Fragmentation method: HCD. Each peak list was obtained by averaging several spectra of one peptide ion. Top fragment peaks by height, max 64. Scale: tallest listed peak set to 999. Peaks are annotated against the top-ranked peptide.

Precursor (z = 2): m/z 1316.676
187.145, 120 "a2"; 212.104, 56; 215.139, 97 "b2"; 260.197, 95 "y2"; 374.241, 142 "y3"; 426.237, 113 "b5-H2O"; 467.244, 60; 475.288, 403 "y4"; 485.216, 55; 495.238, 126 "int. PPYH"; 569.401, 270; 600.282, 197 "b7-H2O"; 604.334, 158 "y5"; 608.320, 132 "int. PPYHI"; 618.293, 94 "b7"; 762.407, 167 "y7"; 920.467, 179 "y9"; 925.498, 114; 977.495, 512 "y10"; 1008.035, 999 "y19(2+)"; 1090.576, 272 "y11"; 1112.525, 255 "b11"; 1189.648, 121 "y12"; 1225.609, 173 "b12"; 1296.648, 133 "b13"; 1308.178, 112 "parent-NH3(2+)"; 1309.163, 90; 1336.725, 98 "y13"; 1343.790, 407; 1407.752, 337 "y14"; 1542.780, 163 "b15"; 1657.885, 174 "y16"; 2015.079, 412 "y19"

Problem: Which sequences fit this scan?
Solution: TLGTAACPPYHIAFVIGGTSAETNLK
Assignment confidence: very high, 99%

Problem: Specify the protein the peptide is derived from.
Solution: Fumarate hydratase class I, aerobic (fumA, P0AC33), residues 218 to 243; the same sequence is also encoded elsewhere (other genes: 1).